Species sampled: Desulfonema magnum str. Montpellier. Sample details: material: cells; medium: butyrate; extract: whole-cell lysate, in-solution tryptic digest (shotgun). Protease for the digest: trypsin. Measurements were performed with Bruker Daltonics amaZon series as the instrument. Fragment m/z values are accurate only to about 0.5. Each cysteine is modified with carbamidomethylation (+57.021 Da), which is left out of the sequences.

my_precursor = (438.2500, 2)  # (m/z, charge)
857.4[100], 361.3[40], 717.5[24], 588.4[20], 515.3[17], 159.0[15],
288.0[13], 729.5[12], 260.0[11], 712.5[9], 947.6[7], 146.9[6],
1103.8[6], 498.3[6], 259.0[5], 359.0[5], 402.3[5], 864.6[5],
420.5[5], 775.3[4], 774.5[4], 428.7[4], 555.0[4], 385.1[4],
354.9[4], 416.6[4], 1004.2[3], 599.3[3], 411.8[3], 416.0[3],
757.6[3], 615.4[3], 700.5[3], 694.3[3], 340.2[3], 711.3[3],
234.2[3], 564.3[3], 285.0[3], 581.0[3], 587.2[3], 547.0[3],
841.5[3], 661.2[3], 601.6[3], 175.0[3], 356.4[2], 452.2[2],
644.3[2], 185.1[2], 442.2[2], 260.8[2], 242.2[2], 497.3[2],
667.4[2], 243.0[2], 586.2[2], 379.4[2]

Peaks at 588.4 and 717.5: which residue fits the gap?
The step is 129.1; glutamate (E) has residue mass 129.0 and matches it.

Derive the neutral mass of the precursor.
Result 874.485 Da; calc: (m/z − 1.00728) × 2.

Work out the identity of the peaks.
y3 361.3, y6 717.5, y5 588.4, b5 515.3, b2 159.0, b3 288.0, b7 729.5, a3 or y2 260.0, b7-NH3 712.5, y1 146.9, b5-NH3 498.3, b4 402.3, y7 774.5, b4-NH3 385.1, b6-NH3 599.3, b7-H2O 711.3, y2-H2O 242.2, b5-H2O 497.3

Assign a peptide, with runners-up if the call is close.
{"TGENITIK": 0.99}

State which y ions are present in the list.
y1, y3, y5, y6 and y7.

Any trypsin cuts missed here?
Count: 0.

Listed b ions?
b2, b3, b4, b5 and b7.